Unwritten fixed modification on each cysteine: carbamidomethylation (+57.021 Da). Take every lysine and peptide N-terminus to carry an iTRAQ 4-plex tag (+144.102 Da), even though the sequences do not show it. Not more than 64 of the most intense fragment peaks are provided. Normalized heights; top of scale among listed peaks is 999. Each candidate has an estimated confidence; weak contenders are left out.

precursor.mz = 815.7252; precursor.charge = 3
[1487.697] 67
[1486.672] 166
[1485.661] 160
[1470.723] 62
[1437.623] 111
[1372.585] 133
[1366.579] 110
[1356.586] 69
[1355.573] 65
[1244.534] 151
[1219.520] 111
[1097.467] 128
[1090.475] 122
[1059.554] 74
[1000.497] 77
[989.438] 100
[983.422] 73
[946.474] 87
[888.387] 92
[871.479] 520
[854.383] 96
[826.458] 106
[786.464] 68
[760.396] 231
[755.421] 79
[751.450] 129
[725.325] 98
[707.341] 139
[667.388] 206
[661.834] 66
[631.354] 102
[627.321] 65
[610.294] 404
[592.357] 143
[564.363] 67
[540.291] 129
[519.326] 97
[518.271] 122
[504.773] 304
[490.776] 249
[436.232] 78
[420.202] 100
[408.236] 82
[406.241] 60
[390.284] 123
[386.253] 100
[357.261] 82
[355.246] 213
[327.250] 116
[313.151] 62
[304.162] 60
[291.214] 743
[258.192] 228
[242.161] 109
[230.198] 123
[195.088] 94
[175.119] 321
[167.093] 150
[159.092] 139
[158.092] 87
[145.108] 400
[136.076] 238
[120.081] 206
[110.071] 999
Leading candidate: PLPSQFGHAFETTYDANYSR
Certainty: very high, 99%
Modified residues: only the fixed ones
Chemical formula: C108[13C]3H157N28[15N]O34
Error: +0.8 ppm
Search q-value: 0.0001
Organism: Mus musculus
Observed mass: 2444.154 Da
Order not shown by the fragments: P3-Q5, F6-G7, A16-S19
Matched peaks: imm(H) (110.07); imm(F) (120.08); imm(Y) (136.08); whole tag (145.11); y1-NH3 (158.09); int. GH-CO (167.09); y1 (175.12); int. GH (195.09); b1 (242.16); int. PSQ (313.15); a2 (327.25); b2 (355.25); b8(2+) (504.77); b9(2+) (540.29); y5 (610.29); b5 (667.39); y6 (725.33); b7 (871.48); y7 (888.39); y8 (989.44); y9 (1090.48); y10 (1219.52); y11 (1366.58); y12 (1437.62)

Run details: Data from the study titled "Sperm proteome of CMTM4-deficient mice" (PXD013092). Material from Mus musculus was analysed. Protease used: trypsin. MS/MS acquired on Q Exactive.